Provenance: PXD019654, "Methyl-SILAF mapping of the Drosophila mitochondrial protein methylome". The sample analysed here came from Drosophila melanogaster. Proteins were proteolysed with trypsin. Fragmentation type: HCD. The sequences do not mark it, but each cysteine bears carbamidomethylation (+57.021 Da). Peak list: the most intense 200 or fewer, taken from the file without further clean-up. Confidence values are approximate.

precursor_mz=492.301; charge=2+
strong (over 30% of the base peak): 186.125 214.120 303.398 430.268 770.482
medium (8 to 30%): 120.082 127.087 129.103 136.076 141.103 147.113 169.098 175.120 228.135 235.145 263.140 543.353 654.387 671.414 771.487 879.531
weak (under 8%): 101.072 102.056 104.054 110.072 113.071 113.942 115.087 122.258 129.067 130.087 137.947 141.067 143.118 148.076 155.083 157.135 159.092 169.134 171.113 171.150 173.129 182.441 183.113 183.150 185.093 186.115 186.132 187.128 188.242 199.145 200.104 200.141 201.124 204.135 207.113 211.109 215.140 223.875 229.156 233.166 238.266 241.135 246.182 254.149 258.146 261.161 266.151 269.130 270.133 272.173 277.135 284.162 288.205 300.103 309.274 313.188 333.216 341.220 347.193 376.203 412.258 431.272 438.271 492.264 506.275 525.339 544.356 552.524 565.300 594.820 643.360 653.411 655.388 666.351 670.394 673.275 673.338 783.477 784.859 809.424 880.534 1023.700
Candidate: NVVQLPSVK
Match probability: 99%
Modifications: none
Elemental formula: C44H78N12O13
Calculated mass: 982.5811 Da
Precursor neutral mass: 982.587 Da
Residues the ladder does not order: N1-V2
Ion assignments:
* 101.07 = imm. Q
* 129.10 = y1-H2O
* 130.09 = y1-NH3
* 147.11 = y1
* 171.15 = int VV-CO
* 185.09 = int PS
* 186.13 = a2
* 187.13 = a2 M+1
* 199.15 = int VV
* 200.14 = int VQ-CO
* 214.12 = b2
* 228.14 = int VQ
* 229.16 = y2-NH3
* 246.18 = y2
* 266.15 = int PSV-H2O
* 284.16 = int PSV
* 313.19 = b3
* 333.22 = y3
* 341.22 = int VQL
* 412.26 = y4-H2O
* 430.27 = y4
* 431.27 = y4 M+1
* 438.27 = int VQLP
* 525.34 = y5-H2O
* 543.35 = y5
* 544.36 = y5 M+1
* 654.39 = y6-NH3
* 655.39 = y6-NH3 M+1
* 671.41 = y6
* 770.48 = y7
* 771.49 = y7 M+1